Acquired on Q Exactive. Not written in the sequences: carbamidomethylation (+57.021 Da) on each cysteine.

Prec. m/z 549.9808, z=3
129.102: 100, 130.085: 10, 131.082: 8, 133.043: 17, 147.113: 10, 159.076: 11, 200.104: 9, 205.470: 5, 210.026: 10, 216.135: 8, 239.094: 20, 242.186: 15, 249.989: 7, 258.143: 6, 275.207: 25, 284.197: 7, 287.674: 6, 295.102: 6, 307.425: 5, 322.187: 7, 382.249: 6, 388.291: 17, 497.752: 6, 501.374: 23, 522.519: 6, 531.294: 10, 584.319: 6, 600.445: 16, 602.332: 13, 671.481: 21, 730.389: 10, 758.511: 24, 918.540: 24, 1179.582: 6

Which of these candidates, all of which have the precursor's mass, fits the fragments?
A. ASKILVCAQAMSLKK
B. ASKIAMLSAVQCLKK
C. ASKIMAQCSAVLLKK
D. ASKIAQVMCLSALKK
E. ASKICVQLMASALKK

Answer: C, ASKIMAQCSAVLLKK. Count the b and y ions that match: 4 for A, 5 for B, 12 for C, 4 for D and 4 for E.

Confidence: secure, 99%
Peak labels: 147.11 = y1, 275.21 = y2, 388.29 = y3, 501.37 = y4, 600.45 = y5, 671.48 = y6, 758.51 = y7, 918.54 = y8, 159.08 = b2, 531.29 = b5, 602.33 = b6, 730.39 = b7, 129.10 = y1-H2O, 130.09 = y1-NH3, 584.32 = b6-H2O, 131.08 = a2, 200.10 = AQ internal, 216.14 = SK internal, 242.19 = KI internal, 258.14 = SAV internal, 284.20 = AVL internal, 133.04 = imm C(cam)